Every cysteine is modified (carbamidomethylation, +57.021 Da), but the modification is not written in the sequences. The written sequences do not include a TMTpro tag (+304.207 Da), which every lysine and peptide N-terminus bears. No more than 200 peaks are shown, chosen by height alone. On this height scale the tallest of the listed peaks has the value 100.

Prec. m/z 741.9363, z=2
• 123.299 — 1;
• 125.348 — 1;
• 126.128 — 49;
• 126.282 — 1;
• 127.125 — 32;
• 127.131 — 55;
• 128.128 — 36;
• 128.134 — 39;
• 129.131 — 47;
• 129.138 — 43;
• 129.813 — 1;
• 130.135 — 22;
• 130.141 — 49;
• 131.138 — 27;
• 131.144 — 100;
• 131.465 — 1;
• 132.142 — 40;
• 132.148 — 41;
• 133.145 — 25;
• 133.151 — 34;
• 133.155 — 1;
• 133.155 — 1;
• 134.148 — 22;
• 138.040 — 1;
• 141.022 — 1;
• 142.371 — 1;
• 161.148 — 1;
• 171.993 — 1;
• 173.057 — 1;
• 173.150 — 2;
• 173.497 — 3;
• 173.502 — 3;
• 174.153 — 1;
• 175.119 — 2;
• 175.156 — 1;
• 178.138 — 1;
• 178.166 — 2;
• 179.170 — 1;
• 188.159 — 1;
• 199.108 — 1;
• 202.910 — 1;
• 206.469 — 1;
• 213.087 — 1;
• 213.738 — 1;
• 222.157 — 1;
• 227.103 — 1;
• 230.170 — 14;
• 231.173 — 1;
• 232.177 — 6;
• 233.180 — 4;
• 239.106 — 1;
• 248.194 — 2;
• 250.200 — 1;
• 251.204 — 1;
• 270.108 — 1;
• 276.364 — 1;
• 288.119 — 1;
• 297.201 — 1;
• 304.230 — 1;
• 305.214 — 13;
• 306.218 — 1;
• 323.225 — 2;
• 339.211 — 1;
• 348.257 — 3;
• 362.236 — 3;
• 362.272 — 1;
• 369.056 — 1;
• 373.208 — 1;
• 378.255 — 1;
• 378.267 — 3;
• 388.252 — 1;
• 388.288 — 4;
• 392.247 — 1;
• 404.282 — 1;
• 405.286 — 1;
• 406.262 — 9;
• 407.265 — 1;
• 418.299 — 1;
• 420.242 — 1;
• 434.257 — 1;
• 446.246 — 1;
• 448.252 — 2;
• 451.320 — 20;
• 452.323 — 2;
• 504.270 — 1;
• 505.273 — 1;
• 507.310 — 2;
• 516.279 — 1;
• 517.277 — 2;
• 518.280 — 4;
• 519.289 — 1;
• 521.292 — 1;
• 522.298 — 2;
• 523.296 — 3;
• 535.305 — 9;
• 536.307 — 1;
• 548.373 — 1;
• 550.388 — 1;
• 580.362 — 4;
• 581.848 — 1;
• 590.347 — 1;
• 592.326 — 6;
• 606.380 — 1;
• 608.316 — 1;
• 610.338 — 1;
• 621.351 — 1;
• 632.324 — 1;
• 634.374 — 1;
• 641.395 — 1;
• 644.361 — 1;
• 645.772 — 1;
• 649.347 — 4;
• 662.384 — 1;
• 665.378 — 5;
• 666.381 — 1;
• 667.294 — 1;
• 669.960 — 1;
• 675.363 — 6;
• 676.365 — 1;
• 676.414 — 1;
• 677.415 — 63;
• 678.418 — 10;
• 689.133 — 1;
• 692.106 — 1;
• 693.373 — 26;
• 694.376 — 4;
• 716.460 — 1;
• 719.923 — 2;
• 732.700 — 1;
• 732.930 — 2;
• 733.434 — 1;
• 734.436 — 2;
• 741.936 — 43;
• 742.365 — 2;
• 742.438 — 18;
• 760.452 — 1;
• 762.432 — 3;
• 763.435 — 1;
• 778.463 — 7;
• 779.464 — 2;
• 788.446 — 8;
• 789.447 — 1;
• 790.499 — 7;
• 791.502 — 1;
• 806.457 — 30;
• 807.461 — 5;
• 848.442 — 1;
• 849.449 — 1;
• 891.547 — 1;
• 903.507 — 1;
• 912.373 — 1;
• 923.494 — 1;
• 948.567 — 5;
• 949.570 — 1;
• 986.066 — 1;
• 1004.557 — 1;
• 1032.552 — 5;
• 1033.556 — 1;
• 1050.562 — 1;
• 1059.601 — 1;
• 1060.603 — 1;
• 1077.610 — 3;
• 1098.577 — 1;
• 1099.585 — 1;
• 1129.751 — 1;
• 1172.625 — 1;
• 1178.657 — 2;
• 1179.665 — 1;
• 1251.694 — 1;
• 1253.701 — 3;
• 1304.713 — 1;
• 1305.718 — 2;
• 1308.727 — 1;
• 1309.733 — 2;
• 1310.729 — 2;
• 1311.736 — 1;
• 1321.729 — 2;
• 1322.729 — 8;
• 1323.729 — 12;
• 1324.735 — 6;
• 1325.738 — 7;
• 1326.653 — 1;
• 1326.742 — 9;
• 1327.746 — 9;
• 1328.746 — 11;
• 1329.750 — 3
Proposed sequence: TEGTLPEK (confidence 0.99)
Molecular formula: C53[13C]14H113N11[15N]4O21 | Monoisotopic mass: 1481.8587 Da | Explained intensity: 83% | Bond coverage: 7 of 7 | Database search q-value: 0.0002 | Precursor neutral mass: 1481.858 Da
Ion assignments: 451.320: y1, 580.362: y2, 677.415: y3, 790.499: y4, 891.547: y5, 948.567: y6, 1077.610: y7, 406.262: b1, 535.305: b2, 592.326: b3, 693.373: b4, 806.457: b5, 903.507: b6, 1032.552: b7, 1059.601: y7-H2O, 675.363: b4-H2O, 788.446: b5-H2O, 378.267: a1, 507.310: a2, 665.378: a4, 778.463: a5, 1004.557: a7, 732.930: prec-H2O^2+, 741.936: prec^2+, 199.108: internal-PE-CO, 227.103: internal-PE, 270.108: internal-EGT-H2O, 288.119: internal-EGT, 305.214: tag ion, 126.128: reporter, 127.125: reporter, 127.131: reporter, 128.128: reporter, 128.134: reporter, 129.131: reporter, 129.138: reporter, 130.135: reporter, 130.141: reporter, 131.138: reporter, 131.144: reporter, 132.142: reporter, 132.148: reporter, 133.145: reporter, 133.151: reporter, 133.155: reporter, 133.155: reporter, 134.148: reporter, 306.218: tag ion isotope, 407.265: b1 isotope, 452.323: y1 isotope, 536.307: b2 isotope, 666.381: a4 isotope, 676.365: b4-H2O isotope, 678.418: y3 isotope, 694.376: b4 isotope, 733.434: prec-H2O^2+ isotope, 742.438: prec^2+ isotope, 779.464: a5 isotope, 789.447: b5-H2O isotope, 791.502: y4 isotope, 807.461: b5 isotope, 949.570: y6 isotope, 1033.556: b7 isotope, 1060.603: y7-H2O isotope

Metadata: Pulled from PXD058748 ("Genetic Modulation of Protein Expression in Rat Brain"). Derived from Rattus norvegicus. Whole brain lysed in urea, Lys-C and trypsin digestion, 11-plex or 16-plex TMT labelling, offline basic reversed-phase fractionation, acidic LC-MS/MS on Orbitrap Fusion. Conditions of this sample: material: whole brain. For digestion, trypsin was used. Tandem mass spectra were obtained on Orbitrap Fusion by means of HCD fragmentation.